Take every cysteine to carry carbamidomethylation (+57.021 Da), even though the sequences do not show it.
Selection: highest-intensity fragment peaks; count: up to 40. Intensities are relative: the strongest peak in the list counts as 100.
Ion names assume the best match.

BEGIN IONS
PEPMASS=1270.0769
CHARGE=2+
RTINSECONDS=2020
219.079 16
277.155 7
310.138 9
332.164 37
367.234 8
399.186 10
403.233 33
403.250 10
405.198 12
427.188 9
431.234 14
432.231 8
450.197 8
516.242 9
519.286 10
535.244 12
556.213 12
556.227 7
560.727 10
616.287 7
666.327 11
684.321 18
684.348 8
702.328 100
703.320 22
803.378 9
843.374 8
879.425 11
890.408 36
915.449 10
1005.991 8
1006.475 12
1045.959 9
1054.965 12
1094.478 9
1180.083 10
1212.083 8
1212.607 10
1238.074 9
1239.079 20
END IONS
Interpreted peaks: 405.198 (y3), 702.328 (y6), 803.378 (y7), 890.408 (y8), 879.425 (y16^2), 1054.965 (y19^2), 219.079 (b2), 332.164 (b3), 431.234 (b4), 684.321 (y6-H2O), 1045.959 (y19-H2O^2), 367.234 (b4-CH4SO), 403.233 (a4), 1238.074 (precursor-CH4SO^2), 399.186 (int. TPAE), 556.227 (int. PAEEE)
Candidate: AM[+15.9949]IVPSS[+79.9663]PSKTPEEVSTPAEEEK, toss-up, 55%; alternatively AM[+15.9949]IVPS[+79.9663]SPSKTPEEVSTPAEEEK, long shot, 15%; alternatively AM[+15.9949]IVPSSPSKT[+79.9663]PEEVSTPAEEEK, long shot, 10%
Too few site-determining ions to place the modification firmly.
Protein's organism: Homo sapiens; Measured neutral mass: 2538.139 Da

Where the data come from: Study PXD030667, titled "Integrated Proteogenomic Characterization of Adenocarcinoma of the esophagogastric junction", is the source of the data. Species sampled: Homo sapiens. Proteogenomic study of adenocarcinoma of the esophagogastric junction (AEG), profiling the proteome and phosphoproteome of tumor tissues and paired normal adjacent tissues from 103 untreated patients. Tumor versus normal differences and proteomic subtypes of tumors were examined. Proteins were subjected to digestion with trypsin. MS/MS acquired on autoflex.